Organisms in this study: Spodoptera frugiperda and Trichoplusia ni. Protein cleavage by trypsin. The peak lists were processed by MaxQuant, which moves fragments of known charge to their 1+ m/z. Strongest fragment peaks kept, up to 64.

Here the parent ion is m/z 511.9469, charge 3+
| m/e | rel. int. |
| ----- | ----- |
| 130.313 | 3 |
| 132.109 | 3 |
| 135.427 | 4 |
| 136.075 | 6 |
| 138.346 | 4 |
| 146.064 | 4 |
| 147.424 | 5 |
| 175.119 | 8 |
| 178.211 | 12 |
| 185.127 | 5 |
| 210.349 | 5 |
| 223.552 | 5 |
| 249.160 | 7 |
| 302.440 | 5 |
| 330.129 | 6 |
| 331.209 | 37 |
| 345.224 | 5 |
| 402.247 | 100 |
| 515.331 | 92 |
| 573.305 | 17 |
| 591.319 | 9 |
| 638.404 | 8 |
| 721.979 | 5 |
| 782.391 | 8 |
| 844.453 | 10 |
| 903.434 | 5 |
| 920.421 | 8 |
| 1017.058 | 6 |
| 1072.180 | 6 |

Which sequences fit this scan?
{"LYNTVVDDVIAGVR": "99%"}

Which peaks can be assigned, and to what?
175.119: y1+ | 331.209: y3+ | 402.247: y4+ | 515.331: y5+ | 844.453: y8+ | 591.319: b5+ | 573.305: b5-H2O+ | 249.160: a2+ | 185.127: IA internal | 330.129: VDD internal | 136.075: Imm-Y

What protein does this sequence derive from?
SFRICE_000254 (LOC118273839, A0A2H1W733, Spodoptera frugiperda), residues 11 to 24; number of other genes with the same peptide: 1.

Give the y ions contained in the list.
y1, y3, y4, y5 and y8.